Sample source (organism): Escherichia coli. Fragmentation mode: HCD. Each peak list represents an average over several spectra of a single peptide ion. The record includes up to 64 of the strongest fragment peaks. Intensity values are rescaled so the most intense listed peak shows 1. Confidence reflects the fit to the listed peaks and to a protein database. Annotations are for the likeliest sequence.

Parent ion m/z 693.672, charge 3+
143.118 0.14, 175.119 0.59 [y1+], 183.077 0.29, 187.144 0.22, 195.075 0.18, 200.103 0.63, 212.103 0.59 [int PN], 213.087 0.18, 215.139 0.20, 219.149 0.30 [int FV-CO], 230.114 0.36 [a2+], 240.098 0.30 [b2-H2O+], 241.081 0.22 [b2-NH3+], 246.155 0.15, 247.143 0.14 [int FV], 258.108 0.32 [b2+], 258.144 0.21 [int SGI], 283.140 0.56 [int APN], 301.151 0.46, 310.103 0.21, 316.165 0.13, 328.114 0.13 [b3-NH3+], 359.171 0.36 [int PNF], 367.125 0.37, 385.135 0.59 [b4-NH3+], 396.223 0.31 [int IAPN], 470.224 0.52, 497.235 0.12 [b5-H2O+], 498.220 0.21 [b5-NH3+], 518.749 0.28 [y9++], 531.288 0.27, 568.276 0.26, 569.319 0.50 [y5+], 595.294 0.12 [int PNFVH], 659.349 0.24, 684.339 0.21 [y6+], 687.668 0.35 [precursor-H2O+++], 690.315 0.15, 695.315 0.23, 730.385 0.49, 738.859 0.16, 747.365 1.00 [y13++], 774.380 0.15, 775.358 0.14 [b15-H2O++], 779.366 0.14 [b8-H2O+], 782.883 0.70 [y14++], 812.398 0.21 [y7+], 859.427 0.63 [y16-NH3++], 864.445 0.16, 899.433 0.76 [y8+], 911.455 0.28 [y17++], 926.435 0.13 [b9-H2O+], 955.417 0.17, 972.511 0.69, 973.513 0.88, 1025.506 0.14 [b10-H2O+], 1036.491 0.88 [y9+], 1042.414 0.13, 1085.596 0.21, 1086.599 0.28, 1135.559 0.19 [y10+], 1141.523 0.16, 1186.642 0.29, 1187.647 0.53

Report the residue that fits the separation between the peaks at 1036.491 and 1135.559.
gap=99.068; residue=valine (V); residue mass=99.068

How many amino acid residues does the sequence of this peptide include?
Residue count: 19.

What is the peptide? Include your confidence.
QESGIAPNFVHSQDGSHLR
How sure: 99%

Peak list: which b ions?
b2.

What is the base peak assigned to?
Ion y13++ is the peak at m/z 747.365: the last 13 residues (PNFVHSQDGSHLR), charge 2+.